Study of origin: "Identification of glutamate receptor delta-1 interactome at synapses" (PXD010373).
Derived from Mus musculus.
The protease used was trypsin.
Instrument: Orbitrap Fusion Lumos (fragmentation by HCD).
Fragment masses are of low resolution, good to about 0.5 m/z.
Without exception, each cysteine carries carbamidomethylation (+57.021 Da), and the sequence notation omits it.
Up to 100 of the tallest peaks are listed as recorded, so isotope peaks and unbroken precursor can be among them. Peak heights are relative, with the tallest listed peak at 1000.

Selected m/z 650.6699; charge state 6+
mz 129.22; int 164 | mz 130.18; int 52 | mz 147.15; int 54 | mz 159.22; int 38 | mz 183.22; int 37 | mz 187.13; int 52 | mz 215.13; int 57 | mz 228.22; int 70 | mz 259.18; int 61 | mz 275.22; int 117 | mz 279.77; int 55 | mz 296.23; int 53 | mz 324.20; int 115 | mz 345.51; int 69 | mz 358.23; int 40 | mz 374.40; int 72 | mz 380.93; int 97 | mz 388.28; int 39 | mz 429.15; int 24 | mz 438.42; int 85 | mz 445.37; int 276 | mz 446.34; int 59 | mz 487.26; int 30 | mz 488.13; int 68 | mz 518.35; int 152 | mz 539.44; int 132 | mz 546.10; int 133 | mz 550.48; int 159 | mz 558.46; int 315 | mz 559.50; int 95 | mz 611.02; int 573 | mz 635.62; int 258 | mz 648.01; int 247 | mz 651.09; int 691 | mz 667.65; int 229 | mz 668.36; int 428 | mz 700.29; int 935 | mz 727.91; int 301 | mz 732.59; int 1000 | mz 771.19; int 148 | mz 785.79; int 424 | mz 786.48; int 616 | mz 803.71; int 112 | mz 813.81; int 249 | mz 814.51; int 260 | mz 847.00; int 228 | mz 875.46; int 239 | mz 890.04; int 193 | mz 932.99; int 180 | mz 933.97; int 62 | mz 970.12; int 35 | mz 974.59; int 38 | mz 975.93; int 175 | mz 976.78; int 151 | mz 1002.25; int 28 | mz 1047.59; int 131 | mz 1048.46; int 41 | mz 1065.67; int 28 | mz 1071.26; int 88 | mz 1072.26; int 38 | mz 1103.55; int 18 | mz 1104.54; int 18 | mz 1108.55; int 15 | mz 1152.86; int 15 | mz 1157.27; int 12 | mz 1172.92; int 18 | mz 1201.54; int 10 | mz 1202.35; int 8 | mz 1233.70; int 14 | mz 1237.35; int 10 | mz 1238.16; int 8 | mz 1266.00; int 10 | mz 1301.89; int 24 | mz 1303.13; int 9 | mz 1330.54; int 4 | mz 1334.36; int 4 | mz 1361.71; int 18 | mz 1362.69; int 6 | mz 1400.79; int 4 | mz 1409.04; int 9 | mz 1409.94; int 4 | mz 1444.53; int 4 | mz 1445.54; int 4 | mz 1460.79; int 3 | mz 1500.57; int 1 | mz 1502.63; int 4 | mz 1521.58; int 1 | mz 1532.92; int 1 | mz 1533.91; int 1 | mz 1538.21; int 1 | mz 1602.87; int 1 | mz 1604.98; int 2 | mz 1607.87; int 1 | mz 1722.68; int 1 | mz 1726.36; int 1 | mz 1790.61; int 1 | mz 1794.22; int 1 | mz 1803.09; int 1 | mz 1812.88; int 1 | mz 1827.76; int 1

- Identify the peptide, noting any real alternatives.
  HWSDMLANPRRPIAQWHTLQVEEEVDAMLAVKK (confidence 0.98)

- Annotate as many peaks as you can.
  y1 147.15; y2 275.22; y3 374.40; y4 445.37; y5 558.46; y5++ 279.77; y6++ 345.51; y7++ 380.93; y8 875.46; y8++ 438.42; y9 974.59; y9++ 488.13; b2 324.20; b19+++ 771.19; b21+++ 847.00; b22+++ 890.04; b23+++ 932.99; b24+++ 975.93; b26+++ 1047.59; b27+++ 1071.26; y1-H2O 129.22; a2 296.23; y21+++ or b20+++ 813.81; prec-H2O^6 648.01; Imm-W 159.22; y4 13C 446.34; y5 13C 559.50

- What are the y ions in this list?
  y1, y2, y3, y4, y5, y6, y7, y8 and y9.